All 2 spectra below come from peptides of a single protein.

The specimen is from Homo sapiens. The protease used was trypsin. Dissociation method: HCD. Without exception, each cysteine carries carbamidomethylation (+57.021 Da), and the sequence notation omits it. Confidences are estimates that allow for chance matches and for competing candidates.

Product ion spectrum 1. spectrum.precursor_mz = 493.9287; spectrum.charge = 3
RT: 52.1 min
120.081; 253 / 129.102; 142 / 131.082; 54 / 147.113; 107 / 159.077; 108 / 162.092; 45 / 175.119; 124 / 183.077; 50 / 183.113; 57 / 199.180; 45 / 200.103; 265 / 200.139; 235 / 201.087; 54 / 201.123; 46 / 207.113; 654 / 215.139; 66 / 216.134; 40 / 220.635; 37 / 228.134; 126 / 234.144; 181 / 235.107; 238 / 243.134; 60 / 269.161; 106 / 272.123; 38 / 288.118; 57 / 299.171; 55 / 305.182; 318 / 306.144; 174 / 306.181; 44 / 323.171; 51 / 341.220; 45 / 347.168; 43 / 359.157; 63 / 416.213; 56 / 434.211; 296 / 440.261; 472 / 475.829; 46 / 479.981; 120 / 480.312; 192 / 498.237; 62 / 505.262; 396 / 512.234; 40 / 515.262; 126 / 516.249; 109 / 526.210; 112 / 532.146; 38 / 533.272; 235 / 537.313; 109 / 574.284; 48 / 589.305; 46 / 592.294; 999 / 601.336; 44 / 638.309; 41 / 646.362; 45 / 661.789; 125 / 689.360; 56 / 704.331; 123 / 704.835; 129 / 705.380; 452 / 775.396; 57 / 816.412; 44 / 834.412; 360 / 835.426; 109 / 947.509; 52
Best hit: SFAQVLELSAEASK (0.99)
Identified fragments: {"Imm-F": 120.08, "y_1-H2O": 129.10, "int(SA-CO)": 131.08, "y_1": 147.11, "int(SA)": 159.08, "int(AE-H2O)": 183.08, "int(LS-H2O)": 183.11, "int(AQ)": 200.10, "int(QV-CO)": 200.14, "int(AE)": 201.09, "int(LS)": 201.12, "a_2": 207.11, "int(LE-CO)": 215.14, "y_2-H2O": 216.13, "int(QV)": 228.13, "y_2": 234.14, "b_2": 235.11, "int(LE)": 243.13, "int(AEA)": 272.12, "int(SAE)": 288.12, "int(AQV)": 299.17, "y_3": 305.18, "b_3": 306.14, "int(QVL)": 341.22, "int(SAEA)": 359.16, "y_4-H2O": 416.21, "b_4": 434.21, "y_5": 505.26, "b_5-H2O": 515.26, "b_5-NH3": 516.25, "b_5": 533.27, "y_6-H2O": 574.28, "y_6": 592.29, "b_6": 646.36, "y_7": 705.38, "b_7": 775.40, "y_8-H2O": 816.41, "y_8": 834.41, "y_9": 947.51}

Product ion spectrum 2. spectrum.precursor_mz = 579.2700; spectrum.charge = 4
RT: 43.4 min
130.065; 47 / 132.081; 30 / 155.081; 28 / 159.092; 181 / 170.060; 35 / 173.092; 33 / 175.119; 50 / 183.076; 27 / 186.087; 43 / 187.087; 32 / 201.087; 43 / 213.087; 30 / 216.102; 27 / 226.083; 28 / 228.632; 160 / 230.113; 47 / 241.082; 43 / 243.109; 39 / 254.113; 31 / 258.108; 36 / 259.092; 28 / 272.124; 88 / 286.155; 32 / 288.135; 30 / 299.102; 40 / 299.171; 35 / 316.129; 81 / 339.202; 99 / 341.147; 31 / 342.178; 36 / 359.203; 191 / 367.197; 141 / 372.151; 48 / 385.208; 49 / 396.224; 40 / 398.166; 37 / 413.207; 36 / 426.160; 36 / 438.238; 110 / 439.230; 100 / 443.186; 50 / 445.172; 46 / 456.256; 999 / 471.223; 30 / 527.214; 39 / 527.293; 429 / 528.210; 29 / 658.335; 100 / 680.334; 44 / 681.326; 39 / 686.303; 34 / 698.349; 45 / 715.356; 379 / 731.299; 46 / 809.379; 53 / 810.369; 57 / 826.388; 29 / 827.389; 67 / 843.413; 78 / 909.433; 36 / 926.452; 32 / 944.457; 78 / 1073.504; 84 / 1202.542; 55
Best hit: EAALANQEVWEETQGMAPPSR (0.90)
Identified fragments: {"Imm-W": 159.09, "a_2": 173.09, "y_1": 175.12, "b_2-H2O": 183.08, "int(AN)": 186.09, "b_2": 201.09, "y_4^2": 228.63, "int(TQ)": 230.11, "int(EE-H2O)": 241.08, "int(NQ)": 243.11, "b_3-H2O": 254.11, "int(QE)": 258.11, "int(EE)": 259.09, "b_3": 272.12, "int(VW)": 286.16, "int(WE-CO)": 288.14, "int(LAN)": 299.17, "int(WE)": 316.13, "y_3-NH3": 342.18, "y_3": 359.20, "b_4-H2O": 367.20, "int(NQE)": 372.15, "b_4": 385.21, "y_8-H2O^2": 413.21, "b_5-H2O": 438.24, "y_4-NH3": 439.23, "int(ANQE)": 443.19, "int(WEE)": 445.17, "y_4": 456.26, "int(NQEV)": 471.22, "y_5": 527.29, "y_6": 658.34, "b_7-H2O": 680.33, "b_7-NH3": 681.33, "y_12-NH3^2": 686.30, "b_7": 698.35, "y_7": 715.36, "b_8-H2O": 809.38, "b_8-NH3": 810.37, "y_8-NH3": 826.39, "b_8": 827.39, "y_8": 843.41, "b_9-NH3": 909.43, "b_9": 926.45, "y_9": 944.46, "y_10": 1073.50, "y_11": 1202.54}

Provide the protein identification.
HAUS augmin-like complex subunit 8 (HAUS8, Q9BT25).

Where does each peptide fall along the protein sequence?
SFAQVLELSAEASK (311-324), EAALANQEVWEETQGMAPPSR (325-345).

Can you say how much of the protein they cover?
Sequence coverage: 35/410 residues, 9%.